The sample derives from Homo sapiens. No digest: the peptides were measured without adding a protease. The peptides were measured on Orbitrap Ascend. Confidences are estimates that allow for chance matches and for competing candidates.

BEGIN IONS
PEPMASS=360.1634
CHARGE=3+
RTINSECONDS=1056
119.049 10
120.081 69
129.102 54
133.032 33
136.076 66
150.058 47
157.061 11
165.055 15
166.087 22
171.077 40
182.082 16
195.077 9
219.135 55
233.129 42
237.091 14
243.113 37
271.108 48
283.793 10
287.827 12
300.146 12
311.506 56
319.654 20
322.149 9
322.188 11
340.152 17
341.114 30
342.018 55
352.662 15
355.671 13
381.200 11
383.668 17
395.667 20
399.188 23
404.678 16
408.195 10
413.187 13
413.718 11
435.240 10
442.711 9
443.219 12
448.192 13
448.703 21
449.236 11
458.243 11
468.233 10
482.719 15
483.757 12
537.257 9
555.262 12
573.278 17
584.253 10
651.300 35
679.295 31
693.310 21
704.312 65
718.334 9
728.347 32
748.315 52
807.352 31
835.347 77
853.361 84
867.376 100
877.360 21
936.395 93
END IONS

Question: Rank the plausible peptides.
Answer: NPYSRHSSM (confidence 99%)

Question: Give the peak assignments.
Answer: y7 (867.376); Y immonium (136.076); y6 (704.312); y1 (150.058); y6++ (352.662); y8++ (482.719); y2 (237.091); b7-NH3++ (413.187); y8+++ (322.149); b2-NH3 (195.077)